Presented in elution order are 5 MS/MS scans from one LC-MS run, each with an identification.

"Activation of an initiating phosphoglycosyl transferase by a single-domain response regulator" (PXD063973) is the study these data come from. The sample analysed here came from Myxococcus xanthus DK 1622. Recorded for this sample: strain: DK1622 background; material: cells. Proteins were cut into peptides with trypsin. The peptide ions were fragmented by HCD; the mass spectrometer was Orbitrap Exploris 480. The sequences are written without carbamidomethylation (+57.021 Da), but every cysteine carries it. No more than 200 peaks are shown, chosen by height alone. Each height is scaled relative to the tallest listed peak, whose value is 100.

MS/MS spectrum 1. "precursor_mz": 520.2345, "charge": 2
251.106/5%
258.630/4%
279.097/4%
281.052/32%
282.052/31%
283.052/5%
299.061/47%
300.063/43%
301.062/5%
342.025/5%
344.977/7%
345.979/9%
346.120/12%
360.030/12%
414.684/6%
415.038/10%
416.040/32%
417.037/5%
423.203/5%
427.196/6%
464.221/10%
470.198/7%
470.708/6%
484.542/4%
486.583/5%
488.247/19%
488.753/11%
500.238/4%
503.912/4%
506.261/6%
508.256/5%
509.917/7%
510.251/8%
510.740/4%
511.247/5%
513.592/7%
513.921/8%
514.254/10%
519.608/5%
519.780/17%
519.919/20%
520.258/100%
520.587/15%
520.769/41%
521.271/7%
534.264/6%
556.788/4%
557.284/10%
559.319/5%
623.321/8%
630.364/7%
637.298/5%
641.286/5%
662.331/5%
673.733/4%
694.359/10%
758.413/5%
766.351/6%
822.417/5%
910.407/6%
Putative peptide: CGQASITM[Oxidation]R
Conf.: fairly confident, 90%
Other candidates: -
Modified residues: oxidation on M8
Theoretical neutral mass: 1038.4587 Da
Precursor error: -4.0 ppm
Matched intensity: 8%
Fragment annotation: 346.120 -> b(3), 694.359 -> y(6), 623.321 -> y(5), 630.364 -> y(6)-CH4SO, 423.203 -> y(3), 559.319 -> y(5)-CH4SO, 758.413 -> y(7)-CH4SO, 822.417 -> y(7)

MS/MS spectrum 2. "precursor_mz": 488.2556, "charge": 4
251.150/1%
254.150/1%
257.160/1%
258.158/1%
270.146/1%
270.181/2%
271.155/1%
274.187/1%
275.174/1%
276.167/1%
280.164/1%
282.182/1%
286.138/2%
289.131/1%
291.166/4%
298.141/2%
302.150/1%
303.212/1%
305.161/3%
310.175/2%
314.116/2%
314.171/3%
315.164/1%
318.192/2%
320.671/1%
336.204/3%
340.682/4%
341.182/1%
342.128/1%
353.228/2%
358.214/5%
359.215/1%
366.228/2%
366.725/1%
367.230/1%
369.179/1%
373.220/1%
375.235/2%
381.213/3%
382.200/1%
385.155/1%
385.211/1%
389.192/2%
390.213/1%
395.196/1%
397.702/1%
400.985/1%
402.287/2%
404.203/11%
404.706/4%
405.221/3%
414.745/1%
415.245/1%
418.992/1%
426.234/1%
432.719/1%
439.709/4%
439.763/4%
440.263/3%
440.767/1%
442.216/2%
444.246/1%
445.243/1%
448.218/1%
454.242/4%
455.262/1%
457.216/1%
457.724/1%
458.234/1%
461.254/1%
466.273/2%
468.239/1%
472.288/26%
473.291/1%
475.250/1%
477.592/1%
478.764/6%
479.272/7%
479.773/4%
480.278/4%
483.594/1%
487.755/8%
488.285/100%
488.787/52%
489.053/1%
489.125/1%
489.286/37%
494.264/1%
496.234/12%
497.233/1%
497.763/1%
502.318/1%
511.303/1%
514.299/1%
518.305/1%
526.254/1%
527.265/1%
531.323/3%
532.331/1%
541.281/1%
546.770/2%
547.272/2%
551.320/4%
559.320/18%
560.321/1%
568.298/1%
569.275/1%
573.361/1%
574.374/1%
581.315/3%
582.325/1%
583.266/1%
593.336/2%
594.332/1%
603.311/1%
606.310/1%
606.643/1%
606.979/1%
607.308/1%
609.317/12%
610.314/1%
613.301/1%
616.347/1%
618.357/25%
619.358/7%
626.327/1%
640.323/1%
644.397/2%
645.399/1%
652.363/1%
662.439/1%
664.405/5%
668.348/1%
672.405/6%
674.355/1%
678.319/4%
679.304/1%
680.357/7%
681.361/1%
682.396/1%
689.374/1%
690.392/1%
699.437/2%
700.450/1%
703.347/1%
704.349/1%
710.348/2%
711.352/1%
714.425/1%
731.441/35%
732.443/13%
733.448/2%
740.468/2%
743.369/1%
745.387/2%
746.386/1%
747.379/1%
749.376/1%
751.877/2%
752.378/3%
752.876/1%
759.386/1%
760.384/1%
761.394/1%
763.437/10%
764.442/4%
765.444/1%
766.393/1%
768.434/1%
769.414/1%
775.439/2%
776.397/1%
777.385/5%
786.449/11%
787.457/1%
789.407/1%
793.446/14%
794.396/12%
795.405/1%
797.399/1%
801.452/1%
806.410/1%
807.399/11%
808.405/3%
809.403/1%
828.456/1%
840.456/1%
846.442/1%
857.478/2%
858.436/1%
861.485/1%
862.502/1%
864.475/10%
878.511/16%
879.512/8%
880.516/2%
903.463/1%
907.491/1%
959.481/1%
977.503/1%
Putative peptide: ATFKPAELDGLPEDYRK
Conf.: fairly confident, 90%
Other candidates: -
Modified residues: none
Theoretical neutral mass: 1948.9894 Da
Precursor error: +2.0 ppm
Matched intensity: 8%
Fragment annotation: 807.399 -> y(6), 404.203 -> y(6)++, 404.706 -> y(6)++ iso1, 808.405 -> y(6) iso1, 752.378 -> y(13)++ iso1, 751.877 -> y(13)++, 745.387 -> b(7), 546.770 -> y(9)++, 466.273 -> y(3), 710.348 -> y(5), 547.272 -> y(9)++ iso1, 746.386 -> b(7) iso1, 703.347 -> y(12)++, 840.456 -> b(8)-H2O, 977.503 -> y(8), 711.352 -> y(5) iso1, 303.212 -> y(2), 395.196 -> y(6)-H2O++, 752.876 -> y(13)++ iso2, 603.311 -> y(10)++, 809.403 -> y(6) iso2, 959.481 -> y(8)-H2O, 903.463 -> y(7)-NH3, 743.369 -> y(13)-NH3++, 616.347 -> b(6), 302.150 -> b(3)-H2O

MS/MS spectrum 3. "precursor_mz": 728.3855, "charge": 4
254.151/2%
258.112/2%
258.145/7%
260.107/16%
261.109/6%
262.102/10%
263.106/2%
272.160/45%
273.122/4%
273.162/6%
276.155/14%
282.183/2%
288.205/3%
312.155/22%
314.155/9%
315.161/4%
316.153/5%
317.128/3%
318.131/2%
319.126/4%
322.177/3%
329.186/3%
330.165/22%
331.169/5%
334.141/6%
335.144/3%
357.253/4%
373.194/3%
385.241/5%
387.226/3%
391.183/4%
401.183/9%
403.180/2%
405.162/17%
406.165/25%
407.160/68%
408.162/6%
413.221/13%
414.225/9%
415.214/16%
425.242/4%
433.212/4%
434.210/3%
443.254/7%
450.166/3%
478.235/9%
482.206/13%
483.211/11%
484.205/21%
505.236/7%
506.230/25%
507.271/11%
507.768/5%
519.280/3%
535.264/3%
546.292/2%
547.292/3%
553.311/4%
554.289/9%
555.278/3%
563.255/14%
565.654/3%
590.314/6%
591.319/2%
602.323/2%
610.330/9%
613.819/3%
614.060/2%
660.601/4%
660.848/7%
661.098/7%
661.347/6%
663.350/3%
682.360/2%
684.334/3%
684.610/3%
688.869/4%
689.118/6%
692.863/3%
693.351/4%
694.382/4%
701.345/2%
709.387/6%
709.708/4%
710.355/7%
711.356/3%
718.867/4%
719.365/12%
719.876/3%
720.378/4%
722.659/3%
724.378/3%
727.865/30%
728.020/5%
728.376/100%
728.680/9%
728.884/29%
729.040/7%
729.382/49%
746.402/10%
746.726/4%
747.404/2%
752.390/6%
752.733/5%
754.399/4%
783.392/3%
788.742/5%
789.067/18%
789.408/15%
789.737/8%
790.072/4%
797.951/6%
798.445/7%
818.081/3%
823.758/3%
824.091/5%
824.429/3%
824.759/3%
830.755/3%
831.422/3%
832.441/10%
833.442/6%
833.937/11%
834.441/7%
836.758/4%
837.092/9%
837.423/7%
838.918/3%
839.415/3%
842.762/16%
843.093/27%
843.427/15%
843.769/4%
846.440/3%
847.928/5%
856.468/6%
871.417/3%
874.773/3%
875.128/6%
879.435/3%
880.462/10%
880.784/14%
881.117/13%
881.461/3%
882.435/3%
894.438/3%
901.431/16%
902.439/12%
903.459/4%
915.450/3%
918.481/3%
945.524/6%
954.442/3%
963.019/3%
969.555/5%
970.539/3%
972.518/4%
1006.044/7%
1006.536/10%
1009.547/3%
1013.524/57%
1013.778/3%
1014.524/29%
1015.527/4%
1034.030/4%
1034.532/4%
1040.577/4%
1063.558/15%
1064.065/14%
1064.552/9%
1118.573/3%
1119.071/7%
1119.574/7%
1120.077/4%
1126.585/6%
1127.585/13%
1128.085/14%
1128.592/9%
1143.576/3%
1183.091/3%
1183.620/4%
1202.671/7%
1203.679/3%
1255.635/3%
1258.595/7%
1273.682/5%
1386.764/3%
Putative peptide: SALLGSQQDSTEVHALAGSLLLEAKDEK
Conf.: fairly confident, 90%
Other candidates: -
Modified residues: none
Theoretical neutral mass: 2909.4982 Da
Precursor error: +5.0 ppm
Matched intensity: 27%
Fragment annotation: 272.160 -> b(3), 843.093 -> y(24)+++ iso1, 312.155 -> internal TEV-H2O, 330.165 -> internal TEV, 842.762 -> y(24)+++, 1063.558 -> y(20)++, 843.427 -> y(24)+++ iso2, 1128.085 -> y(21)++ iso1, 276.155 -> y(2), 1064.065 -> y(20)++ iso1, 1127.585 -> y(21)++, 719.365 -> y(6), 880.462 -> y(25)+++, 832.441 -> y(7), 1128.592 -> y(21)++ iso2, 258.145 -> y(2)-H2O, 1119.071 -> y(21)-NH3++, 1202.671 -> y(11), 1119.574 -> y(21)-NH3++ iso1, 1006.044 -> y(19)++, 798.445 -> y(15)++ iso1, 945.524 -> y(8), 833.442 -> y(7) iso1, 689.118 -> y(26)++++ iso1, 797.951 -> y(15)++, 590.314 -> y(5), 273.162 -> b(3) iso1, 824.091 -> y(23)+++ iso1, 385.241 -> b(4), 1273.682 -> y(12), 331.169 -> internal TEV iso1, 688.869 -> y(26)++++, 425.242 -> y(12)+++, 273.122 -> internal GSQ, 1120.077 -> y(21)-NH3++ iso2, 391.183 -> y(3), 357.253 -> a(4), 1183.091 -> y(22)-NH3++, 1118.573 -> y(21)-H2O++, 824.759 -> y(23)+++ iso3, 824.429 -> y(23)+++ iso2, 882.435 -> b(9)-H2O, 1203.679 -> y(11) iso1, 823.758 -> y(23)+++, 519.280 -> y(4), 1386.764 -> y(13), 701.345 -> y(6)-H2O, 254.151 -> b(3)-H2O, 591.319 -> y(5) iso1, 318.131 -> internal STE

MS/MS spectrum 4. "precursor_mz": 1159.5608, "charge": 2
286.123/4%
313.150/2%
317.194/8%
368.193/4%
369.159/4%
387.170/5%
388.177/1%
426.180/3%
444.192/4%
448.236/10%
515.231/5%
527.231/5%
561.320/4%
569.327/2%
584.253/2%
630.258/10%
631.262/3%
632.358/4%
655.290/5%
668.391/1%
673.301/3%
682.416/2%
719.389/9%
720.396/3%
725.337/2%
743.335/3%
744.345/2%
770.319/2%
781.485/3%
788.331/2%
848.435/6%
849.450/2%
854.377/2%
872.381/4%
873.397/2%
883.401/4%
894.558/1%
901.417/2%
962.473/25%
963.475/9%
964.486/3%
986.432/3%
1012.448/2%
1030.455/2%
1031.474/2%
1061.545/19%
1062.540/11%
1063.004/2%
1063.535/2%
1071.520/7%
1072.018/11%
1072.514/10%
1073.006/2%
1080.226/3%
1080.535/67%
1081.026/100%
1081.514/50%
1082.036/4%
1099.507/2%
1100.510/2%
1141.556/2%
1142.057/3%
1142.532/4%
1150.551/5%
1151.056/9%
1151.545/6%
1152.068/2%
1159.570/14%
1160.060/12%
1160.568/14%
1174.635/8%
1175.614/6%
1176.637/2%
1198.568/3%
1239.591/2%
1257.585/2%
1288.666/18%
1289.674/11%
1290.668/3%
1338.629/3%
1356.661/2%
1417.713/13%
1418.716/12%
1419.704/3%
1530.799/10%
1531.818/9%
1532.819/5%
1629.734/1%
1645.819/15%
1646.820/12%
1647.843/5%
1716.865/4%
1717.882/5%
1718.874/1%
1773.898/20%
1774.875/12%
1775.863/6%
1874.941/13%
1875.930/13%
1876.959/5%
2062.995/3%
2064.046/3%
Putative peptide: GTPGMTGADLENLVNESALMAAR
Conf.: confident, 99%
Other candidates: -
Modified residues: none
Theoretical neutral mass: 2317.1042 Da
Precursor error: +1.2 ppm
Matched intensity: 59%
Fragment annotation: 1080.535 -> y(21)++, 962.473 -> y(9), 1773.898 -> y(17), 1061.545 -> y(10), 1288.666 -> y(12), 1645.819 -> y(15), 1159.570 -> parent++, 1875.930 -> y(18) iso1, 1417.713 -> y(13), 1874.941 -> y(18), 1418.716 -> y(13) iso1, 1646.820 -> y(15) iso1, 1072.018 -> y(21)-NH3++, 1289.674 -> y(12) iso1, 1062.540 -> y(10) iso1, 448.236 -> y(4), 1530.799 -> y(14), 1072.514 -> y(21)-NH3++ iso1, 1151.056 -> parent-NH3++, 719.389 -> y(7), 963.475 -> y(9) iso1, 317.194 -> y(3), 1174.635 -> y(11), 1071.520 -> y(21)-H2O++, 848.435 -> y(8), 527.231 -> b(6)-H2O, 655.290 -> b(8)-H2O, 387.170 -> internal TPGM, 1150.551 -> parent-H2O++, 515.231 -> internal PGMTGA, 1717.882 -> y(16) iso1, 561.320 -> y(5), 1716.865 -> y(16), 632.358 -> y(6), 286.123 -> internal PGM, 444.192 -> b(5), 883.401 -> b(10)-H2O, 426.180 -> b(5)-H2O, 2062.995 -> y(20), 964.486 -> y(9) iso2, 673.301 -> b(8), 1290.668 -> y(12) iso2, 1338.629 -> b(14)-H2O, 720.396 -> y(7) iso1, 1073.006 -> y(21)-NH3++ iso2, 1030.455 -> b(11), 1063.535 -> y(10) iso2, 1012.448 -> b(11)-H2O, 1257.585 -> b(13), 313.150 -> b(4), 901.417 -> b(10), 788.331 -> b(9), 584.253 -> b(7)-H2O, 1356.661 -> b(14), 1239.591 -> b(13)-H2O, 770.319 -> b(9)-H2O, 1718.874 -> y(16) iso2, 388.177 -> internal TPGM iso1

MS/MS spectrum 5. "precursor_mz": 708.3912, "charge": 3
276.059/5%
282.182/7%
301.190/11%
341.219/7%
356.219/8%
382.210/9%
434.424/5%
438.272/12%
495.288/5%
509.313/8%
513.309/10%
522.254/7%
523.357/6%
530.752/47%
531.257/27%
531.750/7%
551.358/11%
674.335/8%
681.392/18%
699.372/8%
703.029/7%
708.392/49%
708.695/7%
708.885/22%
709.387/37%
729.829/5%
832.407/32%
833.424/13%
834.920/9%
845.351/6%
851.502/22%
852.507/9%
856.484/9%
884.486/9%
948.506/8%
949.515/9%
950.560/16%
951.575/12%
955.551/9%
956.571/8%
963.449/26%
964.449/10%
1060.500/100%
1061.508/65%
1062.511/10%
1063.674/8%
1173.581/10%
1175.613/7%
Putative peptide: TAGVALPAIGVLPMGTGNAWAR
Conf.: fairly confident, 90%
Other candidates: -
Modified residues: none
Theoretical neutral mass: 2122.1357 Da
Precursor error: +7.5 ppm
Matched intensity: 61%
Fragment annotation: 1060.500 -> y(10), 1061.508 -> y(10) iso1, 530.752 -> y(10)++, 832.407 -> y(8), 531.257 -> y(10)++ iso1, 963.449 -> y(9), 851.502 -> b(10), 681.392 -> b(8), 950.560 -> b(11), 438.272 -> internal PAIGV, 551.358 -> internal PAIGVL, 964.449 -> y(9) iso1, 1062.511 -> y(10) iso2, 1173.581 -> y(11), 513.309 -> b(6), 852.507 -> b(10) iso1, 382.210 -> b(5)-H2O, 674.335 -> y(6), 282.182 -> internal ALP, 341.219 -> internal GVAL, 495.288 -> b(6)-H2O